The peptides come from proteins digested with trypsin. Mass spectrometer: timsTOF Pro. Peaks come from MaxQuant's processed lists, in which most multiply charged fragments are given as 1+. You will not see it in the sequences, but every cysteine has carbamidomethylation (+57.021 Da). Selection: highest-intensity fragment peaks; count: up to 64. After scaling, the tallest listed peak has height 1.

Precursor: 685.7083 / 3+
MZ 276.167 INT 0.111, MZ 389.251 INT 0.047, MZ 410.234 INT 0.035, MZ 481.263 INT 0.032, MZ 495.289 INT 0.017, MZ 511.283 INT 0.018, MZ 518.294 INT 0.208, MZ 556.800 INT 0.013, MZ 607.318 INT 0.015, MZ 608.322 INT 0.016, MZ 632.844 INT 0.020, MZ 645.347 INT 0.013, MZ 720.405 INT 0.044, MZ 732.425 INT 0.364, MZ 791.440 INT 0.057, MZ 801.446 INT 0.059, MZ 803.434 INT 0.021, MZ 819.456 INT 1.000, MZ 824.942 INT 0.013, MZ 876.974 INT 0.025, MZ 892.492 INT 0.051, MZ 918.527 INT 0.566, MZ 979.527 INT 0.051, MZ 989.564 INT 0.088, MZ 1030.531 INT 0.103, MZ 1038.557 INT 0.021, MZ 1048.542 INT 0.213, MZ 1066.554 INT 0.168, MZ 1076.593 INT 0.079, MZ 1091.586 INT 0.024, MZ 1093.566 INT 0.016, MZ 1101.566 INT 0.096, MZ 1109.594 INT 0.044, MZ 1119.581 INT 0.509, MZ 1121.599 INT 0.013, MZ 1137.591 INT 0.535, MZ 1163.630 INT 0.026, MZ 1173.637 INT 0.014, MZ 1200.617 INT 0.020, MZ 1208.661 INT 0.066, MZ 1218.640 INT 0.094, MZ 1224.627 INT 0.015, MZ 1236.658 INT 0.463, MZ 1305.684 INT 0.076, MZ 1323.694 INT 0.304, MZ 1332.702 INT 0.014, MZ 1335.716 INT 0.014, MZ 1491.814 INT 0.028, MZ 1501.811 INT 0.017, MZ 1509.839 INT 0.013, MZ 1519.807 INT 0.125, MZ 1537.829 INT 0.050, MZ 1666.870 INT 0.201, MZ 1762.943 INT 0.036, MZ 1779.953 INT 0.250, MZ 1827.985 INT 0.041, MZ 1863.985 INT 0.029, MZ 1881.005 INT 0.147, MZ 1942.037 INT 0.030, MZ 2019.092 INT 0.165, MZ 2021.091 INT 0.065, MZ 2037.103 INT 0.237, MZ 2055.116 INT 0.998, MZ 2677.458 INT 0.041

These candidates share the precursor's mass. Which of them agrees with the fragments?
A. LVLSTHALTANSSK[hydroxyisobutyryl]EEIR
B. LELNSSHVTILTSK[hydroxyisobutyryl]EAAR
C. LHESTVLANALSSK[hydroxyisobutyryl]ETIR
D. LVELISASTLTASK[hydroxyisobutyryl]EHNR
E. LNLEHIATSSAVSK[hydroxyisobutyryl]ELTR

Answer: E
b and y ions with a match: 6 for A, 3 for B, 11 for C, 2 for D and 28 for E.

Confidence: 90%
Ion assignments: y2 276.167; y3 389.251; y4 518.294; y5 732.425; y6 819.456; y6++ 410.234; y7 918.527; y8 989.564; y8++ 495.289; y9 1076.593; y10 1163.630; y11++ 632.844; y12 1335.716; y16 1827.985; y17 1942.037; b5 607.318; b6 720.405; b7 791.440; b8 892.492; b9 979.527; b10 1066.554; b11 1137.591; b12 1236.658; b13 1323.694; b14 1537.829; b15 1666.870; b16 1779.953; b17 1881.005; y6-H2O 801.446; b9-H2O++ 481.263; b10-H2O 1048.542; b11-H2O 1119.581; b12-H2O 1218.640; b13-H2O 1305.684; b14-H2O 1519.807; b17-NH3 1863.985; a10 1038.557; a11 1109.594; a12 1208.661; a14 1509.839; parent 2055.116